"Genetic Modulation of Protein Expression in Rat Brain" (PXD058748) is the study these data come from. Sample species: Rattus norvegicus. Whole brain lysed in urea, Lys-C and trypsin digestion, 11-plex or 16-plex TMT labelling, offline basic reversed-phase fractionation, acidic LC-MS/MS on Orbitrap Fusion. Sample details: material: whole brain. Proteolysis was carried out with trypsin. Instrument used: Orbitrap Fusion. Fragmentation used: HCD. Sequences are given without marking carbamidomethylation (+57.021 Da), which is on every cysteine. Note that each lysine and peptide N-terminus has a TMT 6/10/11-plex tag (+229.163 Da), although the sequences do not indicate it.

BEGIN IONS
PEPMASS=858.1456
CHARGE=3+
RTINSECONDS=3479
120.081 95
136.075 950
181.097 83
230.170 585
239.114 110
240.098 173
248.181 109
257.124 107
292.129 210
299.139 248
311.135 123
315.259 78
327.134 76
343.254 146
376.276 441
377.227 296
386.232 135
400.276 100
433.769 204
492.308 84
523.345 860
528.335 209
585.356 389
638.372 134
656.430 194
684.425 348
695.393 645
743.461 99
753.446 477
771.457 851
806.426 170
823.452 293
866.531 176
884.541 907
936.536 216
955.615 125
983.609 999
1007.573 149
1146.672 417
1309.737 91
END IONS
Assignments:
Imm-F 120.081
Imm-Y 136.075
intact tag 230.170
int. QQ 257.124
int. YQ 292.129
int. YY-CO 299.139
a1 315.259
int. YY 327.134
b1 343.254
y1 376.276
b2 400.276
y2 523.345
b3 528.335
b4 585.356
y3 638.372
a5 656.430
b5 684.425
y4 695.393
a6 743.461
b6-H2O 753.446
b6 771.457
y5-NH3 806.426
y5 823.452
b7-H2O 866.531
b7 884.541
y6 936.536
a8 955.615
b8 983.609
y7 1007.573
b9 1146.672
b10 1309.737
Shortlist:
* LGQGVSLVYYQQALQGDFK - confident
Elemental formula: C113[13C]8H188N26[15N]2O33
Precursor mass error: +1.8 ppm
Explained intensity: 89%
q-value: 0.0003
Protein match: Junctional adhesion molecule B (Jam2, Q3MHC0)
Species: Rattus norvegicus
Measured neutral mass: 2571.415 Da
Order taken from the database: none